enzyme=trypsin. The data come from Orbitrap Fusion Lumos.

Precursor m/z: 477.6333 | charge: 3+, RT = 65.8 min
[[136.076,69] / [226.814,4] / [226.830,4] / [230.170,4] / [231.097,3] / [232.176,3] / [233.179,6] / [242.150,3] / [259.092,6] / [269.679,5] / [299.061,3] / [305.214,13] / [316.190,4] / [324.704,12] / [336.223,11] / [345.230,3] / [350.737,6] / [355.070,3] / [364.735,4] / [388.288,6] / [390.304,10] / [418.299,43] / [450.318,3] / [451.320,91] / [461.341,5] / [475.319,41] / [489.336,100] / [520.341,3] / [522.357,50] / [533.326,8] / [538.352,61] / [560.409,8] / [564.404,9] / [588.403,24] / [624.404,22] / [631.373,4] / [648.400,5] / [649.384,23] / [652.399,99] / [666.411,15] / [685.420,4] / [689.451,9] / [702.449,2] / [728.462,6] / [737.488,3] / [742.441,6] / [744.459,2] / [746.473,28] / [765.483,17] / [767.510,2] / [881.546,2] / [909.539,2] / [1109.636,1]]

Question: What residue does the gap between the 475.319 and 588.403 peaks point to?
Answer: The gap amounts to 113.084; the matching residue is leucine or isoleucine (L/I) at residue mass 113.084.

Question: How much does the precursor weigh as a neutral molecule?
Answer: M = (m/z − 1.00728) × 3 = 1429.878 Da.

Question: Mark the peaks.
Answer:
y1	451.32
Imm-Y	136.08
y2	522.36
b1	418.30
b2	475.32
b5	746.47
b3	588.40
tag ion	305.21
a1	390.30
b4	689.45
a3	560.41
y4	742.44
b5-H2O	728.46
y3	685.42
b6	909.54
a6	881.55

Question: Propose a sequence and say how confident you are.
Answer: {"(tmtpro)-LGLTGYAK(tmtpro)": "99%"}

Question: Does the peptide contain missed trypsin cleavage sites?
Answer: No, none.

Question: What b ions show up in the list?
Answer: b1, b2, b3, b4, b5 and b6.

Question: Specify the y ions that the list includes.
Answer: y1, y2, y3 and y4.

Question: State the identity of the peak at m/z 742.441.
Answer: For m/z 742.441, the assignment is y4: the last 4 residues (GYAK), charge 1+.